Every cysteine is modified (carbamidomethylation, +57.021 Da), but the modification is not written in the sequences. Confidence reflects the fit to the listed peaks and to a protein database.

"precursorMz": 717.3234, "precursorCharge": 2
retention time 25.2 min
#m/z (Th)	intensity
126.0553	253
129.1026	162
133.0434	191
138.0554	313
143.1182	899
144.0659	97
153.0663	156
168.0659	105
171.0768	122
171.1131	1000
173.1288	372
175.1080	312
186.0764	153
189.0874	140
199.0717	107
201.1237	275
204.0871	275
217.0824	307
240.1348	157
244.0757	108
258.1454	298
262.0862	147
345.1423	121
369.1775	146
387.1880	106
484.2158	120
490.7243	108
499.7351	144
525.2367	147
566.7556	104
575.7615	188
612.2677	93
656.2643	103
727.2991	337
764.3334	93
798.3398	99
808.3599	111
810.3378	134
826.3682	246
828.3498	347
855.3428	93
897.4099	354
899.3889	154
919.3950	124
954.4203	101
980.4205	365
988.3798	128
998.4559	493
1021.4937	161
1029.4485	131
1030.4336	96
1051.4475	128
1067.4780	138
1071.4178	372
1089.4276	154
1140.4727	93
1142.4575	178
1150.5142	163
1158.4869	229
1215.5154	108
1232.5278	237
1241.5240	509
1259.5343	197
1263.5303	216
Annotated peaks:
- C(cam) immonium, 133.04
- a2, 143.12
- b2, 171.11
- int. TV-CO, 173.13
- y2, 175.11
- int. SE-CO, 189.09
- int. SE-H2O, 199.07
- int. TV, 201.12
- int. SE, 217.08
- b3-H2O, 240.13
- int. TC-H2O, 244.08
- b3, 258.15
- int. TC, 262.09
- int. SEQ, 345.14
- b4-H2O, 369.18
- b4, 387.19
- b10-H2O^2, 490.72
- b10^2, 499.74
- b8-H2O, 808.36
- b8, 826.37
- b9, 897.41
- y9, 919.40
- b10, 998.46
- y10-H2O, 1029.45
- y10-NH3, 1030.43
- b11-H2O, 1140.47
- b11, 1158.49
- b12-H2O, 1241.52
- b12, 1259.53
- y12, 1263.53
Leading candidate: VASEQSSHATCTVG (confidence 99%)
Modified residues: only the fixed ones
Elemental formula: C56H92N18O24S
Precursor mass error: +4.9 ppm
Source protein: Cytochrome b-c1 complex subunit 1, mitochondrial (Uqcrc1, Q9CZ13)
Observed mass: 1432.632 Da
Peptide ends: one end was not made by the enzyme

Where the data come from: Conditions of this sample: organism: Mus musculus; material: brain; treatment: sialidase. Digestion of the proteins employed trypsin. Instrument: Orbitrap Fusion Lumos; fragmentation: HCD.